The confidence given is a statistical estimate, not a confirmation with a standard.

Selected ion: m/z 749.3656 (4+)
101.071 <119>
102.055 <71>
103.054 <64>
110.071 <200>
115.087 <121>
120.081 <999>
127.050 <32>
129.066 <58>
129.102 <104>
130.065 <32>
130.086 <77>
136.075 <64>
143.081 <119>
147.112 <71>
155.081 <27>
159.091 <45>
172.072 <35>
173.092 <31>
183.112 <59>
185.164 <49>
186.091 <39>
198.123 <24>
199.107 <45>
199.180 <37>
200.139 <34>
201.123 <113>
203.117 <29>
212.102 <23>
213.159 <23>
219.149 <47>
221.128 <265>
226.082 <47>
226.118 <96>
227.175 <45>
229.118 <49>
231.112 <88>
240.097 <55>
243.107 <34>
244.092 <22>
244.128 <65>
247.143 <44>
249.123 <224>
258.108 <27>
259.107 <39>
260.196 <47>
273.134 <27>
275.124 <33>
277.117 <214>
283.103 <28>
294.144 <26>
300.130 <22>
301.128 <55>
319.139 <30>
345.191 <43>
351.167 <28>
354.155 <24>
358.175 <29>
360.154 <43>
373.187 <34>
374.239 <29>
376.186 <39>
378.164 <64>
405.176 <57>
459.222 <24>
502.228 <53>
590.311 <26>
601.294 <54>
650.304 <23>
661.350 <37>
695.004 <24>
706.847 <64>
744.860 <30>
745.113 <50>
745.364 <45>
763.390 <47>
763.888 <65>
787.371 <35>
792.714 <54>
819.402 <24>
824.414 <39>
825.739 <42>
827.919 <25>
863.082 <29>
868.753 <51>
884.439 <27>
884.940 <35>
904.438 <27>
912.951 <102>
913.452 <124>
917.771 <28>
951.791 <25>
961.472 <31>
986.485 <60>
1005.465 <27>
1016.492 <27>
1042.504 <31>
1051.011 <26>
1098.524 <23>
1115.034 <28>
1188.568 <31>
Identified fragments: {"101.071": "imm. Q", "102.055": "imm. E", "110.071": "imm. H", "115.087": "a2", "120.081": "imm. F", "129.102": "y1-H2O", "130.086": "y1-NH3", "136.075": "imm. Y", "143.081": "b2", "147.112": "y1", "155.081": "int AT-H2O", "172.072": "int GN", "173.092": "int AT", "199.180": "int LL-CO", "201.123": "int EV-CO", "219.149": "int VF-CO", "221.128": "int TF-CO", "226.082": "int EN-H2O", "226.118": "b3-H2O", "227.175": "int LL", "229.118": "int EV", "231.112": "int TF-H2O", "240.097": "int EQ-H2O", "243.107": "int NQ", "244.092": "int EN", "244.128": "b3", "247.143": "int VF", "249.123": "int TF", "258.108": "int EQ", "259.107": "int FE-H2O", "260.196": "y2", "273.134": "int HY-CO", "275.124": "int HH", "277.117": "int FE", "300.130": "int GNQ", "301.128": "int HY", "319.139": "int FGN", "358.175": "int FEV-H2O", "360.154": "int TFE-H2O", "373.187": "b4-H2O", "374.239": "y3", "376.186": "int FEV", "378.164": "int TFE", "405.176": "int FEQ", "502.228": "b5-H2O", "590.311": "y5", "601.294": "b6-H2O", "650.304": "y11^2+", "661.350": "y6", "706.847": "y12^2+", "744.860": "prec-H2O^4+", "745.113": "prec-NH3^4+", "745.364": "prec-NH3^4+ 13C", "763.390": "y13^2+", "763.888": "y13^2+ 13C", "792.714": "y20^3+", "824.414": "y7", "825.739": "y21^3+", "868.753": "y22^3+", "884.439": "y15^2+", "884.940": "y15^2+ 13C", "904.438": "y16-NH3^2+", "912.951": "y16^2+", "913.452": "y16^2+ 13C", "917.771": "y23^3+", "961.472": "y8", "986.485": "y17^2+", "1005.465": "b9-H2O", "1098.524": "y9", "1115.034": "y19^2+", "1188.568": "y20^2+"}
Hits:
1. AATFEVFEQFGNQLLNSHHYASENIK: secure, 99%
Formula: C135H196N36O42; Monoisotopic mass: 2993.4308 Da; Error: +0.8 ppm; Share of listed intensity explained: 84%; Bond coverage: 20 of 25; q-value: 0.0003; Source protein: BMA-SPC-1 (Bma-spc-1, A0A0H5S2L4); Measured neutral mass: 2993.433 Da; Order taken from the database: E8-Q9, N12-Q13, N16-S17, S22-E23

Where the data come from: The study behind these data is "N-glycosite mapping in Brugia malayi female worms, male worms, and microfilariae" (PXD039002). Source species: Brugia malayi. Sample details: material: microfilariae; time: microfilariae; treatment: PNGase F deglycosylation in 18O water; extract: total tryptic peptides (no enrichment). Protein cleavage by trypsin. How were the spectra acquired? On Q Exactive, using HCD.